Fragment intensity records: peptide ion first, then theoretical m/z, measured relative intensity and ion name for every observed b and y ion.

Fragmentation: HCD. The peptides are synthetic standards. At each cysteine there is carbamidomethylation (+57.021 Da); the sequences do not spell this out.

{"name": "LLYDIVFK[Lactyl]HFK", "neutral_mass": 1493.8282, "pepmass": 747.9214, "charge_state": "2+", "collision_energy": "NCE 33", "ms2": [[147.113, 30, "y1"], [227.175, 100, "b2"], [294.181, 24, "y2"], [431.240, 84, "y3"], [495.792, 12, "y7^2+"], [505.266, 37, "b4"], [618.350, 6, "b5"], [631.356, 43, "y4"], [634.837, 14, "y9^2+"], [778.425, 92, "y5"], [877.493, 89, "y6"], [990.577, 47, "y7"], [1105.604, 74, "y8"], [1268.667, 86, "y9"], [1381.751, 5, "y10"]]}

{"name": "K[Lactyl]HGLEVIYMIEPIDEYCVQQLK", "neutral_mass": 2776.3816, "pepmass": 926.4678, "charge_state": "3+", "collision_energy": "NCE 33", "ms2": [[147.113, 16, "y1"], [260.197, 9, "y2"], [338.182, 23, "b2"], [388.255, 15, "y3"], [395.204, 5, "b3"], [425.245, 21, "b7^2+"], [506.777, 34, "b8^2+"], [508.288, 10, "b4"], [516.314, 15, "y4"], [572.297, 11, "b9^2+"], [615.382, 17, "y5"], [637.330, 24, "b5"], [849.483, 100, "b7"], [1012.546, 97, "b8"], [1082.010, 11, "b17^2+"], [1143.587, 73, "b9"], [1256.671, 13, "b10"]]}

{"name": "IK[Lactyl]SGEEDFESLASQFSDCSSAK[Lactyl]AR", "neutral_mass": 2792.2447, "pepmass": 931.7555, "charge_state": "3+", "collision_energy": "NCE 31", "ms2": [[175.119, 100, "y1"], [201.123, 55, "b3^2+"], [246.156, 67, "y2"], [294.155, 4, "b5^2+"], [314.207, 58, "b2"], [401.239, 42, "b3"], [416.190, 15, "b7^2+"], [446.272, 33, "y3"], [458.261, 3, "b4"], [489.724, 10, "b8^2+"], [517.309, 31, "y4"], [554.246, 42, "b9^2+"], [587.304, 15, "b5"], [597.762, 35, "b10^2+"], [604.341, 26, "y5"], [654.304, 42, "b11^2+"], [689.822, 4, "b12^2+"], [691.373, 49, "y6"], [708.315, 6, "y12^2+"], [716.346, 22, "b6"], [743.833, 4, "y13^2+"], [797.368, 10, "b14^2+"], [831.373, 54, "b7"], [851.404, 15, "y7"], [914.418, 10, "b16^2+"], [978.441, 30, "b8"], [1053.463, 5, "y9"], [1103.981, 1, "y19^2+"], [1107.484, 16, "b9"], [1194.516, 11, "b10"], [1307.600, 12, "b11"], [1328.590, 2, "y11"], [1378.637, 2, "b12"], [1740.796, 4, "b15"]]}

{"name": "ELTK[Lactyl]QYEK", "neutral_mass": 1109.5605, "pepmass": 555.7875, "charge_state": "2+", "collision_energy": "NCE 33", "ms2": [[147.113, 45, "y1"], [243.134, 16, "b2"], [276.155, 15, "y2"], [384.200, 8, "y5^2+"], [434.724, 19, "y6^2+"], [439.219, 39, "y3"], [491.266, 2, "y7^2+"], [567.277, 42, "y4"], [767.393, 51, "y5"], [868.441, 100, "y6"], [964.462, 1, "b7"], [981.525, 4, "y7"]]}

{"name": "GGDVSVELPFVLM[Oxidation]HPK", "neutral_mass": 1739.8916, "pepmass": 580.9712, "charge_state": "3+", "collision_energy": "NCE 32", "ms2": [[115.050, 25, "b2"], [147.113, 40, "y1"], [191.116, 1, "y3^2+"], [230.077, 80, "b3"], [244.166, 33, "y2"], [321.176, 2, "y5^2+"], [329.146, 12, "b4"], [370.710, 1, "y6^2+"], [416.178, 4, "b5"], [444.244, 11, "y7^2+"], [492.770, 56, "y8^2+"], [515.246, 2, "b6"], [528.260, 22, "y4"], [549.312, 30, "y9^2+"], [613.834, 5, "y10^2+"], [641.344, 17, "y5"], [644.289, 5, "b7"], [663.368, 4, "y11^2+"], [706.884, 1, "y12^2+"], [740.412, 14, "y6"], [749.374, 2, "b14^2+"], [756.418, 1, "y13^2+"], [842.442, 1, "y15^2+"], [887.481, 16, "y7"], [984.534, 100, "y8"], [1001.494, 6, "b10"], [1097.618, 5, "y9"], [1226.660, 5, "y10"]]}

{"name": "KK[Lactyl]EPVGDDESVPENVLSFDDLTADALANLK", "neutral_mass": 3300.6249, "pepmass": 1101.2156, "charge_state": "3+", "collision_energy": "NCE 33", "ms2": [[147.113, 30, "y1"], [445.277, 25, "y4"], [629.398, 24, "y6"], [815.462, 24, "y8"], [941.457, 29, "b8"], [1256.600, 100, "b11"], [1406.716, 22, "y13"], [1493.748, 45, "y14"], [1606.832, 34, "y15"]]}

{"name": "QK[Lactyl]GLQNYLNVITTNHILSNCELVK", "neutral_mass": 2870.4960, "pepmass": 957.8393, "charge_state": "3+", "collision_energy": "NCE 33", "ms2": [[147.113, 100, "y1"], [246.181, 41, "y2"], [329.182, 75, "b2"], [359.265, 18, "y3"], [386.203, 29, "b3"], [488.308, 18, "y4"], [499.287, 25, "b4"], [1187.115, 44, "y20^2+"]]}

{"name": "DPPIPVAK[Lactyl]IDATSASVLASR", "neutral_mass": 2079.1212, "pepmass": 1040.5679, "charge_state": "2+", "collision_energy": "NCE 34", "ms2": [[175.119, 11, "y1"], [213.087, 33, "b2"], [262.151, 3, "y2"], [310.140, 100, "b3"], [333.188, 4, "y3"], [423.224, 23, "b4"], [446.272, 5, "y4"], [545.341, 2, "y5"], [619.345, 4, "b6"], [632.373, 4, "y6"], [703.410, 5, "y7"], [790.442, 9, "y8"], [829.460, 5, "y16^2+"], [890.498, 3, "b8"], [891.489, 11, "y9"], [962.527, 33, "y10"], [983.054, 5, "y19^2+"], [1003.582, 4, "b9"], [1077.553, 45, "y11"], [1190.638, 29, "y12"], [1390.754, 18, "y13"], [1461.791, 25, "y14"], [1560.859, 5, "y15"], [1657.912, 93, "y16"], [1770.996, 4, "y17"], [1868.049, 6, "y18"]]}

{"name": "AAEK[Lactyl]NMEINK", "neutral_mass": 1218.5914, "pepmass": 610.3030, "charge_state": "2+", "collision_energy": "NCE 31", "ms2": [[143.081, 84, "b2"], [147.113, 51, "y1"], [261.156, 100, "y2"], [272.124, 22, "b3"], [359.165, 4, "b6^2+"], [374.240, 35, "y3"], [472.240, 28, "b4"], [474.745, 12, "y7^2+"], [503.282, 28, "y4"], [539.266, 8, "y8^2+"], [574.784, 3, "y9^2+"], [586.283, 5, "b5"], [634.323, 23, "y5"], [717.324, 2, "b6"], [748.366, 46, "y6"], [948.482, 41, "y7"], [959.450, 3, "b8"], [1077.525, 28, "y8"], [1148.562, 2, "y9"]]}

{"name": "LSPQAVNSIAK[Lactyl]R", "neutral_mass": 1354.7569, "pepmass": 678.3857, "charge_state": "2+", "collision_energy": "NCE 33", "ms2": [[175.119, 13, "y1"], [201.123, 5, "b2"], [298.176, 1, "b3"], [375.235, 5, "y2"], [426.235, 1, "b4"], [446.272, 16, "y3"], [497.272, 3, "b5"], [529.801, 3, "y9^2+"], [559.356, 10, "y4"], [578.328, 80, "y10^2+"], [596.340, 1, "b6"], [621.844, 1, "y11^2+"], [646.388, 20, "y5"], [710.383, 1, "b7"], [760.431, 73, "y6"], [859.500, 55, "y7"], [930.537, 100, "y8"], [1058.595, 23, "y9"], [1155.648, 20, "y10"], [1242.680, 1, "y11"]]}

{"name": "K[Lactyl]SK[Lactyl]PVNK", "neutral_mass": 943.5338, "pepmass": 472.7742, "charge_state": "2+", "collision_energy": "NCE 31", "ms2": [[147.113, 49, "y1"], [261.156, 61, "y2"], [288.155, 22, "b2"], [293.166, 3, "b4^2+"], [329.200, 12, "y5^2+"], [342.700, 1, "b5^2+"], [360.224, 7, "y3"], [372.716, 1, "y6^2+"], [399.721, 1, "b6^2+"], [457.277, 100, "y4"], [488.271, 53, "b3"], [585.324, 4, "b4"], [657.393, 47, "y5"], [684.393, 16, "b5"], [744.425, 65, "y6"]]}

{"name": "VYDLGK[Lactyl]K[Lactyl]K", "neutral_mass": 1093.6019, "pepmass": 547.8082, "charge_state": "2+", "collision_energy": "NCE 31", "ms2": [[147.113, 9, "y1"], [263.139, 23, "b2"], [302.687, 1, "y4^2+"], [347.229, 33, "y2"], [359.229, 7, "y5^2+"], [378.166, 35, "b3"], [416.742, 1, "y6^2+"], [474.755, 1, "b7^2+"], [491.250, 1, "b4"], [498.274, 4, "y7^2+"], [547.345, 11, "y3"], [548.271, 94, "b5"], [604.366, 53, "y4"], [717.451, 35, "y5"], [748.388, 1, "b6"], [832.477, 100, "y6"], [948.504, 2, "b7"], [995.541, 28, "y7"]]}

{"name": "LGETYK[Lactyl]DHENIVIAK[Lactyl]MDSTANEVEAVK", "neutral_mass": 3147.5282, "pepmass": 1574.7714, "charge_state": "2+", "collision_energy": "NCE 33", "ms2": [[246.181, 44, "y2"], [317.218, 54, "y3"], [446.261, 80, "y4"], [545.329, 41, "y5"], [1016.468, 56, "b8"], [1145.511, 52, "b9"], [1162.559, 43, "y11"], [1259.554, 71, "b10"], [1293.599, 55, "y12"], [1372.638, 100, "b11"], [1471.706, 70, "b12"], [1564.752, 52, "y14"], [1584.790, 46, "b13"]]}

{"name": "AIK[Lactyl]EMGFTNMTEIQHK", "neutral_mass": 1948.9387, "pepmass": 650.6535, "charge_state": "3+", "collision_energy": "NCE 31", "ms2": [[147.113, 56, "y1"], [185.128, 57, "b2"], [263.161, 19, "y4^2+"], [284.172, 61, "y2"], [327.682, 1, "y5^2+"], [351.678, 3, "b6^2+"], [378.206, 14, "y6^2+"], [385.245, 60, "b3"], [412.230, 18, "y3"], [443.726, 13, "y7^2+"], [500.748, 19, "y8^2+"], [514.287, 21, "b4"], [525.314, 34, "y4"], [551.271, 8, "y9^2+"], [624.806, 9, "y10^2+"], [645.328, 22, "b5"], [653.316, 33, "y11^2+"], [654.357, 52, "y5"], [702.349, 21, "b6"], [718.837, 36, "y12^2+"], [755.405, 100, "y6"], [783.358, 23, "y13^2+"], [849.417, 8, "b7"], [883.416, 21, "y14^2+"], [886.445, 28, "y7"], [902.424, 1, "b15^2+"], [950.465, 7, "b8"], [1000.488, 38, "y8"], [1101.536, 68, "y9"], [1248.604, 8, "y10"], [1305.626, 26, "y11"], [1436.666, 13, "y12"]]}